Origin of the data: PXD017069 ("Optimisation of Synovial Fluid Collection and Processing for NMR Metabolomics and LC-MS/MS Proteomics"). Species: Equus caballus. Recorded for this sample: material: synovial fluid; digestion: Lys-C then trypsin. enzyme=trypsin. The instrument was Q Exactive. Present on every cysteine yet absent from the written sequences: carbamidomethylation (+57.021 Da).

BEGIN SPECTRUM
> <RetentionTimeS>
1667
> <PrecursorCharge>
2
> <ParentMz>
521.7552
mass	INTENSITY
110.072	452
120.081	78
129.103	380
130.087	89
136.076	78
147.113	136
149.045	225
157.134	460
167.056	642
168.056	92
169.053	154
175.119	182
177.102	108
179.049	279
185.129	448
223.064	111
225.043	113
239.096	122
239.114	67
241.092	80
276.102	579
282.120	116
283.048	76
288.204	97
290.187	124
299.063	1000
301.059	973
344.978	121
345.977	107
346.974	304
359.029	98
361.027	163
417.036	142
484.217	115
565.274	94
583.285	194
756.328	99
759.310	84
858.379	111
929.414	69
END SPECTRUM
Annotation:
- imm. H, 110.072
- a2, 157.134
- y1, 179.049
- b2, 185.129
- y2, 276.102
- int. HGS, 282.120
- y7, 759.310
- y8, 858.379
- y9, 929.414
Proposed peptide: LAVTTHGSPC
Estimated probability: 0.99
Formula: C43H71N13O15S; Theoretical neutral mass: 1041.4913 Da; Intensity explained: 29%; Bond coverage: 5 of 9; From protein: Prothrombin (F2, F7BFJ1); Species: Equus caballus; Cleavage: one end was not made by the enzyme